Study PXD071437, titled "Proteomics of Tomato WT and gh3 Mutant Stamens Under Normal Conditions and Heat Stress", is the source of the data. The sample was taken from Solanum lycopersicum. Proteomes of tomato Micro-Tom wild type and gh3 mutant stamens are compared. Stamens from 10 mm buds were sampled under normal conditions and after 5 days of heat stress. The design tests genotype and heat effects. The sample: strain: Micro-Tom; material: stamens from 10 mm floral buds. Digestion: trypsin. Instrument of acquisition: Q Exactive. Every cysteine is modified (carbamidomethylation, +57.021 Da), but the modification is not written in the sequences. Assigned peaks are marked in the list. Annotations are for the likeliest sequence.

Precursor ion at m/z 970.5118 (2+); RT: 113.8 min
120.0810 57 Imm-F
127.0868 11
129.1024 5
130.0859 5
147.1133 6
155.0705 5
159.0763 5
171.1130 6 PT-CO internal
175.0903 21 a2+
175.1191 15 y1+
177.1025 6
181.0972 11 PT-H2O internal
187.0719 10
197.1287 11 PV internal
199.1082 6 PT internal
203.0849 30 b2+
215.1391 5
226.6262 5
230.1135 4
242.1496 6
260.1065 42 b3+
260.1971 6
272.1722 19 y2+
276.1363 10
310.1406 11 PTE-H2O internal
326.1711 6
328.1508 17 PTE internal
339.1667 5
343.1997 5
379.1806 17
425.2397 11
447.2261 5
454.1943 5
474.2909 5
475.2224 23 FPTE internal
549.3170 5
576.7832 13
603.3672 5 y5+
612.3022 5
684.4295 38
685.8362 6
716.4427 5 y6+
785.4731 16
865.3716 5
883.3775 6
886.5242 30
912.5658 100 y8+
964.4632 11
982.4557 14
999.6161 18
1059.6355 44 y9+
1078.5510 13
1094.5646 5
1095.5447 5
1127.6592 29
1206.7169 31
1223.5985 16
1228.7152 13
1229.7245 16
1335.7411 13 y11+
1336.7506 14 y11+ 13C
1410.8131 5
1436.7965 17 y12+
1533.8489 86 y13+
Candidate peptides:
1) AMGFPTEFFPVLFAIPR - almost certain, 99%
Mods: none | Formula: C96H138N20O21S | Error: +1.3 ppm | Intensity explained: 55% | Species: Solanum lycopersicum | Neutral mass: 1939.009 Da | Stretches of unproven order: A1-M2, E7-F8, P10-V11, F13-I15